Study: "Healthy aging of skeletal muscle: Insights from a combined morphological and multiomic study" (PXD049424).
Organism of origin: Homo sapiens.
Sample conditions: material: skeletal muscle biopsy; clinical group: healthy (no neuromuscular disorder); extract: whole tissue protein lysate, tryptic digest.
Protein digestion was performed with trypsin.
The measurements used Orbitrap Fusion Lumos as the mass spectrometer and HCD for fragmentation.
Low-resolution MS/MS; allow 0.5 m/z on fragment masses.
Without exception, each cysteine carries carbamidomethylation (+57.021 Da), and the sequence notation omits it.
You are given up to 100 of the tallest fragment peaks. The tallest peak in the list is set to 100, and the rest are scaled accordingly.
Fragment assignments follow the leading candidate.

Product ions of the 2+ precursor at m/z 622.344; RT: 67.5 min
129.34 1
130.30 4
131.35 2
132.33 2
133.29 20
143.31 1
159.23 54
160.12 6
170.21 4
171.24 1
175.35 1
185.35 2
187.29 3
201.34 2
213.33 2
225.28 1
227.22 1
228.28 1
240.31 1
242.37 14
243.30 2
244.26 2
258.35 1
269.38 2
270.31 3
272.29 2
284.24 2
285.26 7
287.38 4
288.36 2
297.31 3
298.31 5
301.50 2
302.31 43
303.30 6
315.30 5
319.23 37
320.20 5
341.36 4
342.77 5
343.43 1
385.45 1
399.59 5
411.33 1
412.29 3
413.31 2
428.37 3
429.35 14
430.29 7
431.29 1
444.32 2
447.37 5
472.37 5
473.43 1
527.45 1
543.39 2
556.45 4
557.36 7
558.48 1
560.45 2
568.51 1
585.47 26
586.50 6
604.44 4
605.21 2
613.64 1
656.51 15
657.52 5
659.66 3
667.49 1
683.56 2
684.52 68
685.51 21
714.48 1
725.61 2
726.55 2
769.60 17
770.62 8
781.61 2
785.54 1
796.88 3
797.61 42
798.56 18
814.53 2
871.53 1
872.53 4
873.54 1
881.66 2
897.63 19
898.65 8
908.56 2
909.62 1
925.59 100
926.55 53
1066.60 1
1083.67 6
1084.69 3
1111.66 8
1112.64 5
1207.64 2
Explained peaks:
y1 +N: 133.29
y2 +W: 319.23
y3 +Q: 447.37
y4 +I: 560.45
b4: 472.37
b5 +L: 585.47
b6 +V: 684.52
b7 +I: 797.61
b8 +Q: 925.59
b9 +W: 1111.66
y3-H2O: 429.35
b3-H2O: 341.36
b8-NH3: 908.56
a6: 656.51
a7: 769.60
a8: 897.63
immonium W: 159.23
b4 iso1: 473.43
b5 iso1: 586.50
b6 iso1: 685.51
b7 iso1: 798.56
b8-NH3 iso1: 909.62
b8 iso1: 926.55
b9 iso1: 1112.64
Best match: RDSLLVIQWN
Conf.: 0.99
Alternative assignments: n/a
Elemental formula: C56H90N16O16 | Calculated monoisotopic mass: 1242.6721 Da | Matched intensity: 67% | Bonds covered: 6 of 9 | Protein match: Myosin-7 (MYH7, P12883) | Protein's organism: Homo sapiens | Termini: one end was not made by the enzyme | Stretches of unproven order: R1-L4